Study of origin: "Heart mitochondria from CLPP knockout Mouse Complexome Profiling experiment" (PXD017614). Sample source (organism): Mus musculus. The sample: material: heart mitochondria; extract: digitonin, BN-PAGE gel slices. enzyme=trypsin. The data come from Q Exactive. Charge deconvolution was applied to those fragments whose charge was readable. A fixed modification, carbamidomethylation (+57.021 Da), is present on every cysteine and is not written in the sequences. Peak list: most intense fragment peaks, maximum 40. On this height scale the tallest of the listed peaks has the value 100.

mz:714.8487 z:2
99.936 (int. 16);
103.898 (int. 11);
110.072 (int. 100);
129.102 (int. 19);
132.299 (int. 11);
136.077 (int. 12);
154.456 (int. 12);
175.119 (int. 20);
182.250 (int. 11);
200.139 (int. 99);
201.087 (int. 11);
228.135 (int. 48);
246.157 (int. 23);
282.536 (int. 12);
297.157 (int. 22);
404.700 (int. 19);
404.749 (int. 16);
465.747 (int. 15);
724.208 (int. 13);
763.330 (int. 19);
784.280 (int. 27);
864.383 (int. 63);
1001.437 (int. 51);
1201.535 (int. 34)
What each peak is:
- 175.119: y1 +R
- 246.157: y2 +A
- 763.330: y6
- 864.383: y7 +T
- 1001.437: y8 +H
- 228.135: b2 +NL
- 297.157: b3-H2O
- 200.139: a2
- 201.087: internal-EA
- 110.072: H immonium
Peptide matches:
1. NLSLHTVCEEAR, high
PTMs: only the fixed ones | Molecular formula: C58H97N19O21S | Error: +0.1 ppm | Bonds covered: 6 of 11 | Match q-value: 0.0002 | From protein: Lipoyl synthase, mitochondrial (Lias, Q99M04) | Residues: 98-109 | Taxon: Mus musculus